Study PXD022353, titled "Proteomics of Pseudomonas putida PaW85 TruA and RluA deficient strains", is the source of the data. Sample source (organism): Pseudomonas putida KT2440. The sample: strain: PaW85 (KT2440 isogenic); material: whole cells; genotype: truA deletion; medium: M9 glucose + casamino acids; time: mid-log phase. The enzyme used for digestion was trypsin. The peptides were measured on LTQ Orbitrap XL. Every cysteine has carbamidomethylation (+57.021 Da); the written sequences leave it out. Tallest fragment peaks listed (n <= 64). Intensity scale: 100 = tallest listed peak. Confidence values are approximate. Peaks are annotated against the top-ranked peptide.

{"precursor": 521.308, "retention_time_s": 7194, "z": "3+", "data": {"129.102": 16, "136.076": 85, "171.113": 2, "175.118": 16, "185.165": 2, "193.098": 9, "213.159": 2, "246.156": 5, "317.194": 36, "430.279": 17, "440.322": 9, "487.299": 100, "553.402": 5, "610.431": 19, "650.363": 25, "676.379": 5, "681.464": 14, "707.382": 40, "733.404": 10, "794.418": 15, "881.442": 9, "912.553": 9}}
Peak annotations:
  175.118 y1 +R
  246.156 y2 +A
  317.194 y3 +A
  430.279 y4 +L
  487.299 y5 +G
  650.363 y6 +Y
  707.382 y7 +G
  794.418 y8 +S
  881.442 y9 +S
  440.322 b4
  553.402 b5 +I
  610.431 b6 +G
  681.464 b7 +A
  912.553 b10 +SSG
  171.113 int(IG)
  185.165 int(VL-CO)
  213.159 int(VL)
  136.076 immonium Y
Assignment: KVLVIGASSGYGLAAR (0.99)
Modifications: none; Calculated monoisotopic mass: 1560.8988 Da; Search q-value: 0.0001; Source protein: Enoyl-[acyl-carrier-protein] reductase [NADH] (fabV, Q88E33); Residues: 44-59; Organism: Pseudomonas putida; Measured neutral mass: 1560.902 Da